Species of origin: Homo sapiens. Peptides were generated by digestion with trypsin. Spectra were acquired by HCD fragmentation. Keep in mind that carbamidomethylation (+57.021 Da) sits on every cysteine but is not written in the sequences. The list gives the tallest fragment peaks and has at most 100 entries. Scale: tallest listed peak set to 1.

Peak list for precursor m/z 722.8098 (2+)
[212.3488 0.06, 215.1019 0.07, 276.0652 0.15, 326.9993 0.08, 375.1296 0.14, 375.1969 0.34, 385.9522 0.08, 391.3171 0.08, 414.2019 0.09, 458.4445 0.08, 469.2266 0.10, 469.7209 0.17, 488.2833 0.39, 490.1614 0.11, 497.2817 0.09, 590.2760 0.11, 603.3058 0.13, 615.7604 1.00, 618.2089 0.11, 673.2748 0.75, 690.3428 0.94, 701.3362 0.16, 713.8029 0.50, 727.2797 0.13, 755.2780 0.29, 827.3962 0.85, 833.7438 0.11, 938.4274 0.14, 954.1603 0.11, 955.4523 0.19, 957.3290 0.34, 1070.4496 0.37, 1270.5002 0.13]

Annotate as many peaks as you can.
375.1969 y3+ +AQ[+0.9840]R; 488.2833 y4+ +I; 603.3058 y5+ +D; 690.3428 y6+ +S; 827.3962 y7+ +H; 414.2019 y7++; 955.4523 y8+ +Q; 615.7604 y10++ +CD; 673.2748 y11++ +D; 215.1019 b2+ +VD; 375.1296 b3+ +C; 490.1614 b4+ +D; 618.2089 b5+ +Q; 755.2780 b6+ +H; 957.3290 b8+ +SD; 1270.5002 b11+ +IAQ[+0.9840]; 938.4274 y8-NH3+; 469.2266 y8-H2O++; 469.7209 y8-NH3++; 727.2797 a6+; 713.8029 precursor-H2O++; 276.0652 int DC

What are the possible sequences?
1. VDCDQHSDIAQ[+0.9840]R (confidence 99%)

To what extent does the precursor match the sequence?
The deviation from the calculated m/z of 722.8097 is +0.1 ppm.

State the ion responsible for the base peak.
m/z 615.7604: y10++, the last 10 residues (CDQHSDIAQR), charge 2+.